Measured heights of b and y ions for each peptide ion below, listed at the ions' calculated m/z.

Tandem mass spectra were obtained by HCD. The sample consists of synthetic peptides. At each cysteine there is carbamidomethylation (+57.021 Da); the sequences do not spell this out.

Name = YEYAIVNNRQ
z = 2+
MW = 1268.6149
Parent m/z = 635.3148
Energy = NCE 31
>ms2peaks
(147.076 3) [y1]|(293.113 94) [b2]|(303.178 3) [y2]|(372.212 3) [y6++]|(417.220 8) [y3]
(456.177 33) [b3]|(489.262 4) [y8++]|(527.214 18) [b4]|(531.263 46) [y4]|(630.332 100) [y5]
(640.298 4) [b5]|(739.366 4) [b6]|(743.416 64) [y6]|(814.453 63) [y7]|(977.516 79) [y8]
(1106.559 9) [y9]
$$$$

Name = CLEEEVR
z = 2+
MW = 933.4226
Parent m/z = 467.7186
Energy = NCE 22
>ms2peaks
(175.119 7) [y1]|(274.122 35) [b2]|(274.187 11) [y2]|(387.703 2) [y6++]|(403.165 12) [b3]
(403.230 9) [y3]|(532.207 2) [b4]|(532.273 25) [y4]|(661.315 100) [y5]|(774.399 9) [y6]
$$$$

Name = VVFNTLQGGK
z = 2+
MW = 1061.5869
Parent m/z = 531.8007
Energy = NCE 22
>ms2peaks
(147.113 3) [y1]|(199.144 53) [b2]|(261.156 9) [y3]|(346.213 5) [b3]|(389.214 3) [y4]
(432.732 31) [y8++]|(460.255 2) [b4]|(482.267 5) [y9++]|(502.298 5) [y5]|(603.346 9) [y6]
(717.389 19) [y7]|(864.457 100) [y8]|(963.526 5) [y9]
$$$$

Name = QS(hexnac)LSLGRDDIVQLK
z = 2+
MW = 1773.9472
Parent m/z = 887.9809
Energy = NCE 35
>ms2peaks
(147.113 65) [y1]|(260.197 100) [y2]|(388.255 41) [y3]|(487.324 35) [y4]|(578.838 4) [y10++]
(600.408 22) [y5]|(678.896 5) [y12++]|(715.435 12) [y6]|(830.462 5) [y7]|(986.563 3) [y8]
(1043.584 29) [y9]|(1060.527 3) [b8]|(1156.668 50) [y10]|(1175.554 34) [b9]|(1243.700 46) [y11]
(1288.638 14) [b10]|(1356.785 19) [y12]|(1387.706 11) [b11]|(1515.765 12) [b12]
$$$$

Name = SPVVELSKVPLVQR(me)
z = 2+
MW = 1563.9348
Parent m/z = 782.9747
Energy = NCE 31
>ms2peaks
(185.092 15) [b2]|(189.135 12) [y1]|(284.160 54) [b3]|(317.193 5) [y2]|(383.229 26) [b4]
(512.271 47) [b5]|(527.343 2) [y9++]|(591.864 12) [y10++]|(625.356 28) [b6]|(626.398 98) [y5]
(641.398 27) [y11++]|(690.932 8) [y12++]|(712.388 9) [b7]|(725.467 62) [y6]|(739.459 11) [y13++]
(840.483 13) [b8]|(853.562 39) [y7]|(939.551 32) [b9]|(940.594 100) [y8]|(1053.678 54) [y9]
(1182.720 60) [y10]|(1281.789 25) [y11]|(1380.857 10) [y12]
$$$$